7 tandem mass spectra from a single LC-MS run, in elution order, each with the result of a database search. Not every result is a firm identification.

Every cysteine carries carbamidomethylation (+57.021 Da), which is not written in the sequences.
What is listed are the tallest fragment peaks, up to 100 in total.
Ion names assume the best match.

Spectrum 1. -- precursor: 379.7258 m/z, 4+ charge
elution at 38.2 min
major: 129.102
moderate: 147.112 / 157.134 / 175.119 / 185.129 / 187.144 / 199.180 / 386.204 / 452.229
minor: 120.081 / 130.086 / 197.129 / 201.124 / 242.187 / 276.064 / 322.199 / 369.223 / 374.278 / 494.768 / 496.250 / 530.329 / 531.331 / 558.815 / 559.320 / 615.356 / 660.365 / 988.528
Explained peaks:
  147.11 y1
  374.28 y3
  988.53 y8
  494.77 y8^2
  558.82 y9^2
  615.36 y10^2
  185.13 b2
  129.10 y1-H2O
  130.09 y1-NH3
  157.13 a2
  559.32 y9^2+i
Candidate: LATLKIENEEVKK picked at isotope +1
Est. probability: 0.99

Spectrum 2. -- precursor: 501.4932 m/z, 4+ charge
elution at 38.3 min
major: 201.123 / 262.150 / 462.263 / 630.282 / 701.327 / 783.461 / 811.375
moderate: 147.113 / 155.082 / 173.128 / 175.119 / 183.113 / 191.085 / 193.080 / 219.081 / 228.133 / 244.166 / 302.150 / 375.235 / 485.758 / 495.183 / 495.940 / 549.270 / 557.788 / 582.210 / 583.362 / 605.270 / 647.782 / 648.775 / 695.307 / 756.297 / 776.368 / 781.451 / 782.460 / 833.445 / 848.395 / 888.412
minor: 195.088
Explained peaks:
  175.12 y1
  262.15 y2
  375.24 y3
  462.26 y4
  833.45 y8
  485.76 y9^2
  557.79 y11^2
  549.27 y11-NH3^2
  756.30 b7-H2O
  647.78 b13-H2O^2
  701.33 internal-PDKCSI
Candidate: EGPDKCSISGHGSLNSISR picked at isotope +2
Est. probability: 0.90

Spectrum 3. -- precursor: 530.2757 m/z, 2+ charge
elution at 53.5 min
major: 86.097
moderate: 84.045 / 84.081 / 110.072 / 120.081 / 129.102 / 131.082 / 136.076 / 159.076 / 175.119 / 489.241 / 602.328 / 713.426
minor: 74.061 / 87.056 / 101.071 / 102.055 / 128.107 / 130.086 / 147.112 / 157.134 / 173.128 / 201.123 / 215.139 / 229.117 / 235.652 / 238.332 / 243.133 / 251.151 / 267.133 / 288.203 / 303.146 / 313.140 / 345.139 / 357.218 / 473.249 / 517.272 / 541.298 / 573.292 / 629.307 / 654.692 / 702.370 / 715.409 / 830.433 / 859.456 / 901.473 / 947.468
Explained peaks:
  175.12 y1
  489.24 y4
  602.33 y5
  715.41 y6
  830.43 y7
  901.47 y8
  159.08 b2
  345.14 b4
  131.08 a2
  201.12 internal-DL-CO
  229.12 internal-DL
  84.05 imm Q-NH3
  86.10 imm L/I
  101.07 imm Q
Candidate: SAADLIS[Formyl]QAR
Est. probability: 0.85
Other candidates: another sequence or form [0.15]

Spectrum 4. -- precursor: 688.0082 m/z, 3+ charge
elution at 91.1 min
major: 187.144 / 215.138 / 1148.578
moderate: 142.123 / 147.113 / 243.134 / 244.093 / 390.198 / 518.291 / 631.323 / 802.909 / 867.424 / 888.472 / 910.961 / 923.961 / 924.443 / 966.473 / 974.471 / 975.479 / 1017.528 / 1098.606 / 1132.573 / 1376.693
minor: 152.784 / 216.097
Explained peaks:
  147.11 y1
  390.20 y3
  518.29 y4
  888.47 y7
  1017.53 y8
  1148.58 y9
  631.32 y10^2
  1376.69 y11
  802.91 y13^2
  867.42 y14^2
  924.44 y15^2
  215.14 b2
  187.14 a2
  216.10 internal-TN
  243.13 internal-LE
  244.09 internal-NE
Candidate: LTNEN[Deamidated]LDLMEQLEKQDK
Est. probability: 0.70
Other candidates: LTNENLDLMEQLEKQDK picked at isotope +1 [0.15]; LTN[Deamidated]ENLDLMEQLEKQDK [0.10]

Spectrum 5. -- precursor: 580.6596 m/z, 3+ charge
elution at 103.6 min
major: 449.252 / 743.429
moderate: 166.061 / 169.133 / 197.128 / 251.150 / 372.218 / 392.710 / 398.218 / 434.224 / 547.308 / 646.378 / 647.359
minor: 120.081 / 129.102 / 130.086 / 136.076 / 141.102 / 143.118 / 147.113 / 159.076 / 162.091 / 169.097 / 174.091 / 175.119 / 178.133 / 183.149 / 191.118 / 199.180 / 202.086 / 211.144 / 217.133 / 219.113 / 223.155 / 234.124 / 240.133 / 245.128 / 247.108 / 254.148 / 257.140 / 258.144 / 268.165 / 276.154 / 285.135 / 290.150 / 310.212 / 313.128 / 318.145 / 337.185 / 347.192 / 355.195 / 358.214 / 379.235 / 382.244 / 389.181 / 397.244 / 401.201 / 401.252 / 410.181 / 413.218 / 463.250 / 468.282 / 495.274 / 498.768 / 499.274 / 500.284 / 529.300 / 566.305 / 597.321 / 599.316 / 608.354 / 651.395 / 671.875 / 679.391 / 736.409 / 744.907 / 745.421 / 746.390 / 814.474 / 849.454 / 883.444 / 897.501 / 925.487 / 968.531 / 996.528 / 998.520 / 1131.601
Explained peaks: -
Candidate: no confident match

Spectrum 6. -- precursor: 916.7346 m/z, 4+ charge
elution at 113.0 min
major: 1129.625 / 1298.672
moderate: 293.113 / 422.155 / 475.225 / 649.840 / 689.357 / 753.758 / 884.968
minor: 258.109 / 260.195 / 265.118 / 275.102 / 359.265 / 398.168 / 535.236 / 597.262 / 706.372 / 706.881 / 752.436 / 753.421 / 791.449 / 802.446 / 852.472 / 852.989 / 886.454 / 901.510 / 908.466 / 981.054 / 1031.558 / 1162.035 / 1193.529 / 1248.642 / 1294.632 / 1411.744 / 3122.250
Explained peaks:
  752.44 y13^2
  981.05 y17^2
  1031.56 y18^2
  1129.63 y20^2
  753.42 y20^3
  1193.53 b11
  597.26 b11^2
  753.76 y20^3+i
Candidate: QHLGQQGADEEVIPVTQETVVLPLPIRDAPQER picked at isotope +1
Est. probability: 0.60
Other candidates: another sequence or form [0.40]

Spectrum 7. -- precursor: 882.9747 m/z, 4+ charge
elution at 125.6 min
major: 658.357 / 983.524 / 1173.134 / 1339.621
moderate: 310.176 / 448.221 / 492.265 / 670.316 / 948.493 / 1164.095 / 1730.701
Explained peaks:
  448.22 y4
  658.36 y6
  983.52 y9
  492.27 y9^2
  948.49 b8
  1164.10 b21-NH3^2
Candidate: LKTGQFCLPVSLEKPPQAYSVLSPEVPLPGM[Oxidation]K picked at isotope +2
Est. probability: 0.60
Other candidates: another sequence or form [0.40]

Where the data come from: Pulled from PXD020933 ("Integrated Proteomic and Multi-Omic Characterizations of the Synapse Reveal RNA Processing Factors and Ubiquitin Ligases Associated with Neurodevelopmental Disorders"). The study covers Homo sapiens and Mus musculus. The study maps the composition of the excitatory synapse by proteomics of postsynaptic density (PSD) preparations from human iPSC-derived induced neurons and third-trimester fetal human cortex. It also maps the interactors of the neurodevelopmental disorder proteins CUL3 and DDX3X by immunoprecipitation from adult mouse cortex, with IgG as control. Sample conditions: material: fetal cortex; time: third trimester; extract: postsynaptic density fraction. Peptides were produced with trypsin as the protease. Recorded with HCD fragmentation (instrument: Q Exactive).